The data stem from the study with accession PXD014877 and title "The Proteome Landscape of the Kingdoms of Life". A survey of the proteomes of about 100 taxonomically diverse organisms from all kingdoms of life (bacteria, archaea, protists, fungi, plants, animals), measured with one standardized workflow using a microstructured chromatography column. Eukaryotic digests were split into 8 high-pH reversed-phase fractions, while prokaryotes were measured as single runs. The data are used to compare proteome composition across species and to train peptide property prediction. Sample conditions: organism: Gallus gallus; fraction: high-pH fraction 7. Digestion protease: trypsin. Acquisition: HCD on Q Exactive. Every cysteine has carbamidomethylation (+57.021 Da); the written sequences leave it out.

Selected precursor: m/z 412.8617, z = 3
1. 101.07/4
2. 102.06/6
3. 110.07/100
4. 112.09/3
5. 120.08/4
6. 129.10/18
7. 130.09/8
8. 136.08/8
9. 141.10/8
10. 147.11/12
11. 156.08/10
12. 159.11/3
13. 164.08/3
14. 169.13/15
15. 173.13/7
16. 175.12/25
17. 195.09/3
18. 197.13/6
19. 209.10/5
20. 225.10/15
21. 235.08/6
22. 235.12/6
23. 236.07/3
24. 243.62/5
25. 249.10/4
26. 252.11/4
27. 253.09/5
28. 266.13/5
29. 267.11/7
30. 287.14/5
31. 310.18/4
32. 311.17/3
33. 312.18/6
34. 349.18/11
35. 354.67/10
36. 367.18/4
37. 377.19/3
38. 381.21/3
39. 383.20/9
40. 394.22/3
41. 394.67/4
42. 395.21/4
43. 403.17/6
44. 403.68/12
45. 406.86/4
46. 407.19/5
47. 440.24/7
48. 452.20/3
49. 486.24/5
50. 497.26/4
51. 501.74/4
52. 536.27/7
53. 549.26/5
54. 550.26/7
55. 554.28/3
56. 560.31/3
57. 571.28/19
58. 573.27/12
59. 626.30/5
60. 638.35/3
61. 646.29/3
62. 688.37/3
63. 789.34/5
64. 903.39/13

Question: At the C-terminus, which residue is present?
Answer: Residue: arginine (R).

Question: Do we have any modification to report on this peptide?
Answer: No, there is none to report.

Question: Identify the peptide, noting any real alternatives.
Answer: HPVNSESHSSR - 99%

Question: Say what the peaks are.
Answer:
110.07	immonium H
175.12	y1
225.10	int. SH
169.13	int. PV-CO
903.39	y8
573.27	y5
349.18	y3
550.26	y10++
235.12	b2
197.13	int. PV
102.06	immonium E
407.19	prec-H2O+++ M+1
287.14	y5++
243.62	y4++
789.34	y7
486.24	y4
367.18	y10+++
501.74	y9++
406.86	prec-H2O+++
311.17	int. PVN
112.09	immonium R-NH3
452.20	y8++